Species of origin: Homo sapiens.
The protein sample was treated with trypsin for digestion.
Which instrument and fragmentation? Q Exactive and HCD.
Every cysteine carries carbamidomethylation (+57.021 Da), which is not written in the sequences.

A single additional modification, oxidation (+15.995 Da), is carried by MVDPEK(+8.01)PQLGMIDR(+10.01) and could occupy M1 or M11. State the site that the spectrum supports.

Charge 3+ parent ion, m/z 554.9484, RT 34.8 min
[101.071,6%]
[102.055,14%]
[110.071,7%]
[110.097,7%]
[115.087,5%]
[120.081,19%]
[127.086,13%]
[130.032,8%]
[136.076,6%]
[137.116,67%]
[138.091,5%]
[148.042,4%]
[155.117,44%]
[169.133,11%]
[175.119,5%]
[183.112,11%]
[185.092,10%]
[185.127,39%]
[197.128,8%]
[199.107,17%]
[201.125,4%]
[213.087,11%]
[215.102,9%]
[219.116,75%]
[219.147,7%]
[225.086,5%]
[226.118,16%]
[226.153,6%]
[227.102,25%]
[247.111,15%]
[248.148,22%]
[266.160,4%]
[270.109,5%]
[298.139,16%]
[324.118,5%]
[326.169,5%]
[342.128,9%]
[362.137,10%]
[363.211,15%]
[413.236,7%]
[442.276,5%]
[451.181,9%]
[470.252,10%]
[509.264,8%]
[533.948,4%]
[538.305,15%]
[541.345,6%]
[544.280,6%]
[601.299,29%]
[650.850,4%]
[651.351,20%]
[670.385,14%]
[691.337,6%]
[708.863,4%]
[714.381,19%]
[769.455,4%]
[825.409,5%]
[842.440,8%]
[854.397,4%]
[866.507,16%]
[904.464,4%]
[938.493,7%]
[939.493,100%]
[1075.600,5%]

M1 bears the modification, and the peptide is M(+15.99)VDPEK(+8.01)PQLGMIDR(+10.01). The modification must be on M1, not on M11, to fit y5 at 601.299, y11^2+ at 651.351 and y8 at 939.493.

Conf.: 0.99
Ions assigned: 185.13: y1 +R(+10.01), 413.24: y3 +ID, 544.28: y4 +M, 601.30: y5 +G, 714.38: y6 +L, 842.44: y7 +Q, 939.49: y8 +P, 470.25: y8^2+, 1075.60: y9 +K(+8.01), 538.31: y9^2+, 651.35: y11^2+ +PE, 708.86: y12^2+ +D, 247.11: b2 +M(+15.99)V, 362.14: b3 +D, 825.41: y7-17, 183.11: b2-64, 298.14: b3-64, 219.12: a2, 185.09: int(DP-28), 199.11: int(PE-28), 213.09: int(DP), 215.10: int(VD), 226.12: int(PQ), 227.10: int(PE), 248.15: int(EK(+8.01)-18), 266.16: int(EK(+8.01)), 324.12: int(DPE-18), 342.13: int(DPE), 363.21: int(PEK(+8.01)), 101.07: imm Q, 102.06: imm E